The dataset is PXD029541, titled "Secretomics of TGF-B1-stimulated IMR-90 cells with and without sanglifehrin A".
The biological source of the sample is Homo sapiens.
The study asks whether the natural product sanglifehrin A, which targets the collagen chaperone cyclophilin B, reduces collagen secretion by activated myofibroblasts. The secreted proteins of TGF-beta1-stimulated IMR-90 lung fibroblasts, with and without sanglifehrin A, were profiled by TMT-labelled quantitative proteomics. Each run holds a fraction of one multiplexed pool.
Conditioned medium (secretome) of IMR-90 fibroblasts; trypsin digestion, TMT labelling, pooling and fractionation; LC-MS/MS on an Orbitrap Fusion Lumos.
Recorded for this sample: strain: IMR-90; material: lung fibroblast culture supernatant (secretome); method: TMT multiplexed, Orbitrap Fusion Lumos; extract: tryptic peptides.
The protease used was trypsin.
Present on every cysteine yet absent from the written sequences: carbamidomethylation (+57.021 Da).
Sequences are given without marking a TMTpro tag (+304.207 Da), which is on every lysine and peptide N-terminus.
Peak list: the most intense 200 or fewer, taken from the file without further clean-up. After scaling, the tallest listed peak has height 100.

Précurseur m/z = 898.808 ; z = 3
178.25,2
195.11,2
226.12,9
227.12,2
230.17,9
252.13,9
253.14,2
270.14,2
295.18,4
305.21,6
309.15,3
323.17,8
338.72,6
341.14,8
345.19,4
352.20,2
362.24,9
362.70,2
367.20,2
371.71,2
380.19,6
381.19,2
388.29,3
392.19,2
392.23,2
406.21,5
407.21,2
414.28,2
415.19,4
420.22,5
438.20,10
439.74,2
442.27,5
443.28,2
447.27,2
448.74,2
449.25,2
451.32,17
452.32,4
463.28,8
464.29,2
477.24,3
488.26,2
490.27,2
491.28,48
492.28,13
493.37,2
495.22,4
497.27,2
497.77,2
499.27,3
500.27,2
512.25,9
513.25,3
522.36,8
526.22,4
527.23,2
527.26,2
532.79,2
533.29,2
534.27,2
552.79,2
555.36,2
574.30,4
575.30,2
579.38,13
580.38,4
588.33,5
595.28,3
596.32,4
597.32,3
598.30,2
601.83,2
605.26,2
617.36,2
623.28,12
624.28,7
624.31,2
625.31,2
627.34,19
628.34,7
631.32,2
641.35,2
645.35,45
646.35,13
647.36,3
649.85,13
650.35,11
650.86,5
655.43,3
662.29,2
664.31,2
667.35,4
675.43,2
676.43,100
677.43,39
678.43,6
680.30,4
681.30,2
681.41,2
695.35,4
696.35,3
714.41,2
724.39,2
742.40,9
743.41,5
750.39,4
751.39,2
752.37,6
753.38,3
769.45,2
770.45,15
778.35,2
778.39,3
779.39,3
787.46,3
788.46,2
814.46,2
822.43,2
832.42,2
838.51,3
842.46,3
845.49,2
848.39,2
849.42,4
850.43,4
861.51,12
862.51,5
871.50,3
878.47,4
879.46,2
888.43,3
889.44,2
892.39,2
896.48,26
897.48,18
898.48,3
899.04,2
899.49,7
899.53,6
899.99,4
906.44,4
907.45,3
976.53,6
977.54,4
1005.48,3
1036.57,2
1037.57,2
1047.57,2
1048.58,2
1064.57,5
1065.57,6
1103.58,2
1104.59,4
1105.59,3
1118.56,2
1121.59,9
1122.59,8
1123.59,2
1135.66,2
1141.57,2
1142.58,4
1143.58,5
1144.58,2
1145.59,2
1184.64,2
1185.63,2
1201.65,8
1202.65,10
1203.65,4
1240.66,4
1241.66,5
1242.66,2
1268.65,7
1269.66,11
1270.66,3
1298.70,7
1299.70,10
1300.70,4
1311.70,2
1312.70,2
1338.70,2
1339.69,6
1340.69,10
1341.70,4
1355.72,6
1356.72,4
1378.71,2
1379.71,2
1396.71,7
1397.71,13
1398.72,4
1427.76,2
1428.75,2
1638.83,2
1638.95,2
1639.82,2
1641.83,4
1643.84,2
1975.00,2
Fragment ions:
- y4, 676.43
- b2, 491.28
- b4, 645.35
- y4 M+1, 677.43
- b7, 896.48
- b4-H2O, 627.34
- b7 M+1, 897.48
- y1, 451.32
- b4 M+1, 646.35
- b2 M+1, 492.28
- y3, 579.38
- y11²⁺, 649.85
- y6, 861.51
- y11²⁺ M+1, 650.35
- b11 M+1, 1269.66
- y11 M+1, 1299.70
- internal PPGAD, 438.20
- y10 M+1, 1202.65
- internal PGP, 252.13
- b10, 1121.59
- b1, 362.24
- internal QP, 226.12
- b5, 742.40
- y2, 522.36
- a2, 463.28
- b10 M+1, 1122.59
- y10, 1201.65
- internal PGAD, 341.14
- internal PGPA, 323.17
- b13, 1396.71
- y11, 1298.70
- b11, 1268.65
- b4-H2O M+1, 628.34
- cleaved tag, 305.21
- y4 M+2, 678.43
- y4²⁺, 338.72
- b12, 1339.69
- internal PGPAG, 380.19
- y7, 976.53
- b9 M+1, 1065.57
- y12, 1355.72
- a11 M+1, 1241.66
- b9, 1064.57
- y6 M+1, 862.51
- internal PPGPA, 420.22
- internal PGPPG, 406.21
- b3, 588.33
- y11²⁺ M+2, 650.86
- b5 M+1, 743.41
- internal PPGADG, 495.22
- a11, 1240.66
- y1 M+1, 452.32
- y7 M+1, 977.54
- y11 M+2, 1300.70
- internal PGADGQ, 526.22
- y3 M+1, 580.38
- y9, 1104.59
- y10 M+2, 1203.65
- y12 M+1, 1356.72
- b7-H2O, 878.47
- internal GPPG, 309.15
- y9 M+1, 1105.59
- b7 M+2, 898.48
- y5-NH3, 787.46
- internal PPGPAG, 477.24
- b11 M+2, 1270.66
- b4 M+2, 647.36
- a12 M+1, 1312.70
- a11 M+2, 1242.66
- b10 M+2, 1123.59
- a4, 617.36
- y9²⁺, 552.79
- a9, 1036.57
- a9 M+1, 1037.57
- y8, 1047.57
- b10-H2O, 1103.58
- a12, 1311.70
- internal PP, 195.11
- y12-NH3, 1338.70
- a2 M+1, 464.29
- y8 M+1, 1048.58
- internal PGP M+1, 253.14
- b13-H2O M+1, 1379.71
- a5, 714.41
- internal PGPPG M+1, 407.21
- b7-H2O M+1, 879.46
- internal PGADGQ M+1, 527.23
- b5-H2O, 724.39
- internal PGPAG M+1, 381.19
- b13-H2O, 1378.71
- y5-NH3 M+1, 788.46
- internal QP M+1, 227.12
- internal PGPAGF, 527.26
Possible sequences:
- GEPGPPGPAGFAGPPGADGQPGAK | confident
PTMs: only the fixed ones | Elemental formula: C108[13C]14H186N28[15N]4O36 | Cleavages seen: 20 of 23 | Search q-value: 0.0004 | Neutral mass: 2693.402 Da | Residues whose order the peaks leave open: P6-G7, P8-A9, G19-Q20